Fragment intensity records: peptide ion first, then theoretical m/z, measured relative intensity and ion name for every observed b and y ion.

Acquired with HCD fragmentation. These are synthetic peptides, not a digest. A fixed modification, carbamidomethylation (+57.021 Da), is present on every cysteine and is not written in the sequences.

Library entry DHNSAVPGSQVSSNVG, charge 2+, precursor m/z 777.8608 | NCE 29
175.108 30 y2
253.093 110 b2
289.151 20 y3
367.136 60 b3
376.183 10 y4
454.168 70 b4
463.215 40 y5
497.223 50 b10++
525.205 340 b5
546.757 70 b11++
590.273 40 b12++
624.274 999 b6
690.811 30 b14++
721.326 30 b7
740.345 190 b15++
777.374 450 y8
865.380 20 b9
931.448 450 y10
993.438 70 b10
1030.516 10 y11
1092.507 80 b11
1179.539 20 b12
1266.571 10 b13

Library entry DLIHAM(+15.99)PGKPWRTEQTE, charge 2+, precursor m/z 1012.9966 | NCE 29
229.118 182 b2
479.261 726 b4
550.298 999 b5
697.334 908 b6
824.917 91 b14++
842.399 818 y14++
888.946 182 b15++
898.941 272 y15++
939.470 182 b16++
949.437 91 y7
955.483 272 y16++
979.503 182 b9
1046.490 818 y8
1328.659 908 y11

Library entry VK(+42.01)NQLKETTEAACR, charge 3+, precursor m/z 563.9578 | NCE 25
175.119 10 y1
270.181 240 b2
335.150 10 y2
354.161 60 y6++
384.224 30 b3
404.685 10 y7++
406.187 120 y3
441.756 80 b7++
477.224 200 y4
492.280 130 b8++
512.283 50 b4
533.253 100 y9++
542.803 50 b9++
589.795 100 y10++
606.266 210 y5
625.367 110 b5
642.843 50 b11++
653.825 50 y11++
707.314 190 y6
710.846 999 y12++
795.899 320 y13++
808.362 80 y7
882.504 40 b7
937.404 100 y8
983.552 40 b8
1084.600 10 b9

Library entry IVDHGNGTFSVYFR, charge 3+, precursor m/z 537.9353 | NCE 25
175.119 40 y1
213.160 50 b2
243.129 40 y3++
292.663 50 y4++
318.659 10 b6++
322.187 140 y2
336.179 50 y5++
347.169 10 b7++
397.693 60 b8++
409.713 110 y6++
465.246 20 b4
471.227 30 b9++
485.251 999 y3
514.743 80 b10++
584.319 430 y4
636.310 40 b6
642.810 10 y11++
671.351 939 y5
693.331 90 b7
700.323 90 y12++
749.857 80 y13++
794.379 300 b8
818.420 340 y6
941.448 110 b9
1028.480 70 b10
1127.548 20 b11

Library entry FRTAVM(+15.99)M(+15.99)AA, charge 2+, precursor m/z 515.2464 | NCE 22
161.092 100 y2
304.177 60 b2
308.127 150 y3
361.686 180 b6++
405.224 10 b3
435.204 999 b7++
455.163 180 y4
470.723 879 b8++
476.262 60 b4
554.231 30 y5
575.330 270 b5
722.365 250 b6
726.316 50 y7
869.401 160 b7
940.438 20 b8

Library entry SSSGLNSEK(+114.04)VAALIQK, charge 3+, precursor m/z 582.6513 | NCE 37
147.113 270 y1
175.071 470 b2
275.171 509 y2
388.255 380 y3
432.209 70 b5
492.814 70 y8++
501.340 290 y4
572.377 579 y5
643.414 999 y6
742.482 569 y7
984.620 200 y8
1113.663 80 y9
1200.695 160 y10
1314.738 90 y11

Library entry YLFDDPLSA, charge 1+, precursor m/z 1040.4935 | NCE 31
177.087 60 y2
277.155 629 b2
290.171 80 y3
387.224 999 y4
424.223 50 b3
502.251 100 y5
539.250 210 b4
654.277 350 b5
751.330 130 b6
764.346 60 y7
864.414 90 b7
951.446 100 b8

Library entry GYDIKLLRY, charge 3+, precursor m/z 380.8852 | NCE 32
182.081 50 y1
221.092 60 b2
336.119 40 b3
338.182 60 y2
346.726 220 y5++
403.268 90 y6++
451.266 390 y3
460.782 120 y7++
564.350 999 y4
692.445 779 y5
805.529 40 y6
920.556 20 y7

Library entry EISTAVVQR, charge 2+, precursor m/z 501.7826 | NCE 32
175.119 200 y1
243.134 130 b2
303.178 180 y2
330.166 10 b3
402.246 539 y3
501.314 689 y4
572.352 559 y5
673.399 260 y6
760.431 999 y7

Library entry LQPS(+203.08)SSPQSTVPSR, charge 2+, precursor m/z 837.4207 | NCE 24
242.150 699 b2
339.203 10 b3
359.204 210 y3
458.272 20 y4
559.320 10 y5
646.352 20 y6
716.849 999 y12++
871.463 130 y8
958.495 40 y9
1045.527 50 y10
1432.691 280 y12

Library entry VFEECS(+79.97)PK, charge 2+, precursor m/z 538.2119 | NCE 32
147.113 360 y1
244.166 440 y2
247.144 470 b2
488.678 90 y7++
571.195 130 y4
700.237 220 y5
829.280 999 y6
976.348 739 y7

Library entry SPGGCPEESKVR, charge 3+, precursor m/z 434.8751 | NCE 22
185.092 128 b2
242.114 26 b3
245.161 51 y4++
309.682 13 y5++
422.730 103 y7++
459.166 26 b5
489.314 38 y4
502.745 51 y8++
531.256 90 y9++
559.767 999 y10++
608.293 103 y11++
618.357 38 y5
685.261 13 b7
844.452 64 y7

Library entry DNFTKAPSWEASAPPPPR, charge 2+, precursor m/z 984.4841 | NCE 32
175.119 10 y1
230.077 210 b2
272.172 20 y2
369.224 40 y3
377.146 190 b3
466.277 70 y4
478.193 230 b4
563.330 360 y5
606.288 80 b5
634.367 40 y6
646.325 20 y12++
677.325 450 b6
681.844 10 y13++
721.399 40 y7
745.891 90 y14++
774.378 20 b7
792.436 110 y8
796.415 50 y15++
869.949 20 y16++
921.479 60 y9
926.971 60 y17++
1107.558 40 y10
1194.590 40 y11
1291.643 999 y12
1362.680 360 y13
1405.638 30 b13
1490.775 60 y14
1591.823 20 y15